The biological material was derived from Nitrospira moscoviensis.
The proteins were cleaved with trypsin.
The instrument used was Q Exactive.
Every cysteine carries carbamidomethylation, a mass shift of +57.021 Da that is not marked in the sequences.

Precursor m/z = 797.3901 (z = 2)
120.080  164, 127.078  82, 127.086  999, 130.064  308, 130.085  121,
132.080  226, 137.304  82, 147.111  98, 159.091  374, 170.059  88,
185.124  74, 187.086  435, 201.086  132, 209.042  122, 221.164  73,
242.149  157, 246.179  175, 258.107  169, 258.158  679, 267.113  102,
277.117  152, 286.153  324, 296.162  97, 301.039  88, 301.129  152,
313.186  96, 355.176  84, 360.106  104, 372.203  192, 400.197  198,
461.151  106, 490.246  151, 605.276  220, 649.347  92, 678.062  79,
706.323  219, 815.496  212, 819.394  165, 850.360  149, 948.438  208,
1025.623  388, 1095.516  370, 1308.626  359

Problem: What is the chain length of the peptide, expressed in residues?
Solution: The peptide has 14 residues.

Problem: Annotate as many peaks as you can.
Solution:
mz,ion
147.111,y1
246.179,y2
490.246,y4
605.276,y5
706.323,y6
819.394,y7
948.438,y8
1095.516,y9
1308.626,y12
286.153,b2
400.197,b4
130.085,y1-NH3
258.158,a2
372.203,a4
277.117,int FE
301.129,int WGG
461.151,int TDED
120.080,F immonium
159.091,W immonium

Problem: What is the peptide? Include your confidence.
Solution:
#1 VWGGVFELTDEDVK [0.99]

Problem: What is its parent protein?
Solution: Gamma-glutamylcyclotransferase (NITMOv2_1740, A0A0K2GB37), residues 59 to 72.

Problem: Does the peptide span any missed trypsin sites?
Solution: Zero missed sites.

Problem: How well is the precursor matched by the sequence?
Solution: That is an error of -4.1 ppm, since the calculated m/z is 797.3934.

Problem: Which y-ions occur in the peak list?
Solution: y1, y2, y4, y5, y6, y7, y8, y9 and y12.